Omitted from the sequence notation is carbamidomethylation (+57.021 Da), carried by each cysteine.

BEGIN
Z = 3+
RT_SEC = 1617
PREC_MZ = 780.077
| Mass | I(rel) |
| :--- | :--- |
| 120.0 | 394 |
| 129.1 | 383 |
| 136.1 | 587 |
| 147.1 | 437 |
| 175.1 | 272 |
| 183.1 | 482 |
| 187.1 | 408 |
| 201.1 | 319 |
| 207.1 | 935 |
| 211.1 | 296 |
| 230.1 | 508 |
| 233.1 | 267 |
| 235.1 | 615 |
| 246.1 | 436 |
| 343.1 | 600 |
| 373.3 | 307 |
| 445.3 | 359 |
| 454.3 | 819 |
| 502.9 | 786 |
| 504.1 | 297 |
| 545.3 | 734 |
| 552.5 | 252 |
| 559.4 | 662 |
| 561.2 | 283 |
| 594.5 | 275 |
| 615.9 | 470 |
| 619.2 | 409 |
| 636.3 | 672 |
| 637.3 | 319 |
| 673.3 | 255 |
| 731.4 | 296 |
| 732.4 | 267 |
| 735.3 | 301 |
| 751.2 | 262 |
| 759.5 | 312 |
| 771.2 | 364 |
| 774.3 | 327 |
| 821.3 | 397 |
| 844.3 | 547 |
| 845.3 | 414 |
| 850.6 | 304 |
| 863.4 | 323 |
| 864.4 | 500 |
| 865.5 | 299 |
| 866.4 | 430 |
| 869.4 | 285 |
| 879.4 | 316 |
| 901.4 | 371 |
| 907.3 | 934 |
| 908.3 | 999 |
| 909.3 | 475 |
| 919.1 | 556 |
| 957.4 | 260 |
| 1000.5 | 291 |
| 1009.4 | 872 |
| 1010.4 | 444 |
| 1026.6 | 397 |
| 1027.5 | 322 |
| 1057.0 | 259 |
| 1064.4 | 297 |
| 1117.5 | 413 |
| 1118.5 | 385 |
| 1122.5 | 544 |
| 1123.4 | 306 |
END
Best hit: CIAVHPTQPLVLTSSDDMLIK - 99%
Chemical formula: C102H172N26O32S2
Calculated monoisotopic mass: 2337.2072 Da
Share of listed intensity explained: 38%
Backbone bonds with an ion: 12 of 20
Protein's organism: Drosophila melanogaster
Peak identities: 147.1 y1 | 373.3 y3 | 504.1 y4 | 619.2 y5 | 821.3 y7 | 908.3 y8 | 1009.4 y9 | 1122.5 y10 | 879.4 y16++ | 907.3 b8 | 454.3 b8++ | 502.9 b9++ | 1117.5 b10 | 559.4 b10++ | 759.5 b14++ | 246.1 a2 | 774.3 p-H2O+++ | 909.3 y8 13C | 1010.4 y9 13C | 1123.4 y10 13C

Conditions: Organisms in this study: Drosophila melanogaster and Homo sapiens. Digested with trypsin. The instrument in this experiment was Orbitrap Fusion. The fragment scans are low resolution (about ±0.5 m/z).